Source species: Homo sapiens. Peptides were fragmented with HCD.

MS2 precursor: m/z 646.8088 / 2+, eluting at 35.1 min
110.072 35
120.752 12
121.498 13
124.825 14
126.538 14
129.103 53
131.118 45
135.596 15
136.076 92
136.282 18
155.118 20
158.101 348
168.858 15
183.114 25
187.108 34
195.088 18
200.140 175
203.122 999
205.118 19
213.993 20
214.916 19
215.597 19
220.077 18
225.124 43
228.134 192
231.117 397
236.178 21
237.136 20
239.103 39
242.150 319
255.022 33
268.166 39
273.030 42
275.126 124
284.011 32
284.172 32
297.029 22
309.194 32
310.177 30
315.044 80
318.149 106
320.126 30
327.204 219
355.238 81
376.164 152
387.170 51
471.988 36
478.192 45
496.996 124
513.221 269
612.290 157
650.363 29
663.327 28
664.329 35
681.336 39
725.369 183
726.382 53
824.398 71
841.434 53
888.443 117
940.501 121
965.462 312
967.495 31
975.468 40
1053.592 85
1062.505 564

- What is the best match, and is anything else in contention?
  MVSSYLVHHGY (99%)

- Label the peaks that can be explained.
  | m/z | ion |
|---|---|
| 239.10 | y2 |
| 376.16 | y3 |
| 513.22 | y4 |
| 612.29 | y5 |
| 725.37 | y6 |
| 888.44 | y7 |
| 975.47 | y8 |
| 1062.51 | y9 |
| 231.12 | b2 |
| 318.15 | b3 |
| 681.34 | b6 |
| 387.17 | b4-H2O |
| 663.33 | b6-H2O |
| 203.12 | a2 |
| 187.11 | int(VS) |
| 195.09 | int(HG) |
| 237.14 | int(VH) |
| 275.13 | int(HH) |
| 110.07 | H immonium |
| 136.08 | Y immonium |

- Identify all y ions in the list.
  y2, y3, y4, y5, y6, y7, y8 and y9.